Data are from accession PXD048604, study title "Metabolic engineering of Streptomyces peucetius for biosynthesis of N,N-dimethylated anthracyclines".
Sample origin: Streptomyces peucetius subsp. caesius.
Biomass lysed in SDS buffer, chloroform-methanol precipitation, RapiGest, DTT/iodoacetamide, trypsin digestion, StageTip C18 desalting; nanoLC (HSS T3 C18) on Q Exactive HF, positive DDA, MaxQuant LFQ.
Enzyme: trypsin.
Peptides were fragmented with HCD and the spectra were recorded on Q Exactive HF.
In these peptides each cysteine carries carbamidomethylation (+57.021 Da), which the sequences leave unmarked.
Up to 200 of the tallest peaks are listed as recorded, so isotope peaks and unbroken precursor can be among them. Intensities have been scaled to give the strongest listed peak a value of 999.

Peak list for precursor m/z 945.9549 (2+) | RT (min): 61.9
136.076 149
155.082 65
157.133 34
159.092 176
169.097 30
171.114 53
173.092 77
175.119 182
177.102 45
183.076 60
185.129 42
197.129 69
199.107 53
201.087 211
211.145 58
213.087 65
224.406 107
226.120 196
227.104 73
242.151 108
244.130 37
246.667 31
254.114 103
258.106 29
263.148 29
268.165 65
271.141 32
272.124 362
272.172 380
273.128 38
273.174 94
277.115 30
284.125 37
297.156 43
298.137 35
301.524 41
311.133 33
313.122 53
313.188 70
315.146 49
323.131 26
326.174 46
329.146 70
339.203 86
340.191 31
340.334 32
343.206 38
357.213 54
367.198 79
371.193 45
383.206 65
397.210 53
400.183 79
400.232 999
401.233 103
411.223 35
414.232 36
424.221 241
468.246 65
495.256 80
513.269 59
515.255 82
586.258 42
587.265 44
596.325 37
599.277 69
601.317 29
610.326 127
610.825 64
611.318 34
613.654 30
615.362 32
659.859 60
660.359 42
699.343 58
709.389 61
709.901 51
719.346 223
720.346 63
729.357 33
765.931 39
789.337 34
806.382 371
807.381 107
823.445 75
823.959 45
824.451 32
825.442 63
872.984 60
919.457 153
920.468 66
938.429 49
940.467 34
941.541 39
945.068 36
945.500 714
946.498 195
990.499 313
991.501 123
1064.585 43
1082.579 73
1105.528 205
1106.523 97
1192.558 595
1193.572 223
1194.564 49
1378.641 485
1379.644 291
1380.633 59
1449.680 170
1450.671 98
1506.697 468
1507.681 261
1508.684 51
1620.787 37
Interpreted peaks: 175.12 -> y1 | 343.21 -> y3 | 400.23 -> y4 | 515.26 -> y5 | 719.35 -> y7 | 806.38 -> y8 | 919.46 -> y9 | 990.50 -> y10 | 1105.53 -> y11 | 1192.56 -> y12 | 1378.64 -> y13 | 1449.68 -> y14 | 1506.70 -> y15 | 201.09 -> b2 | 272.12 -> b3 | 513.27 -> b6 | 699.34 -> b7 | 383.21 -> y4-NH3 | 183.08 -> b2-H2O | 254.11 -> b3-H2O | 367.20 -> b4-H2O | 424.22 -> b5-H2O | 495.26 -> b6-H2O | 173.09 -> a2 | 244.13 -> a3 | 155.08 -> internal GP | 157.13 -> internal AL-CO | 169.10 -> internal PA | 171.11 -> internal LG | 185.13 -> internal AL | 226.12 -> internal GPA | 242.15 -> internal ALG | 313.19 -> internal AALG | 315.15 -> internal GAW | 159.09 -> imm W | 273.13 -> b3 isotope | 401.23 -> y4 isotope | 720.35 -> y7 isotope | 807.38 -> y8 isotope | 920.47 -> y9 isotope | 991.50 -> y10 isotope | 1106.52 -> y11 isotope | 1193.57 -> y12 isotope | 1379.64 -> y13 isotope | 1450.67 -> y14 isotope
ID: EAALGAWSDALSGFDGPAR (99%)
Modifications: none; Elemental formula: C83H123N23O28; Mass error: +2.4 ppm; Matched intensity: 61%; Precursor neutral mass: 1889.895 Da